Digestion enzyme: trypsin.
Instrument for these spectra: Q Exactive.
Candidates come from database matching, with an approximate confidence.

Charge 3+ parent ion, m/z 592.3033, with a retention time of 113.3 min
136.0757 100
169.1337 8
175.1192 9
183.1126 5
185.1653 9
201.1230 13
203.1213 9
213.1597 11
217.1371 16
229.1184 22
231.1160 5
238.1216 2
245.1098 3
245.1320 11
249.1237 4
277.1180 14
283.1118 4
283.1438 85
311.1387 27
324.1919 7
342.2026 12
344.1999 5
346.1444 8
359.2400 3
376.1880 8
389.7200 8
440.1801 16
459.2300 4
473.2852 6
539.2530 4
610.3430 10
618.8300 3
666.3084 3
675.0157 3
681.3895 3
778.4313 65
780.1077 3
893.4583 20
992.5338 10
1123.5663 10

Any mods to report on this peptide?
No modification to report.

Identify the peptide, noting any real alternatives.
1. YFEVIMVDPAHNAIR (very strong, 99%)

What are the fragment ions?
{"y1": 175.1192, "y3": 359.2400, "y4": 473.2852, "y5": 610.3430, "y7": 778.4313, "y7^2": 389.7200, "y8": 893.4583, "y9": 992.5338, "y10": 1123.5663, "y11^2": 618.8300, "b2": 311.1387, "b3": 440.1801, "b4": 539.2530, "a2": 283.1438, "internal VI-CO": 185.1653, "internal EV-CO": 201.1230, "internal MV-CO": 203.1213, "internal VI": 213.1597, "internal IM-CO": 217.1371, "internal EV": 229.1184, "internal MV": 231.1160, "internal IM": 245.1320, "internal FE-CO": 249.1237, "internal FE": 277.1180, "internal EVI-H2O": 324.1919, "internal EVI": 342.2026, "internal VIM": 344.1999, "internal MVD": 346.1444, "internal FEV": 376.1880, "internal IMVD": 459.2300, "immonium Y": 136.0757}

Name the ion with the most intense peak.
At m/z 136.0757: immonium Y, corresponding to the immonium ion of tyrosine.

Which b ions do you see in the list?
b2, b3 and b4.

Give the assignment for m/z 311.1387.
m/z 311.1387 is b2: the first 2 residues (YF), charge 1+.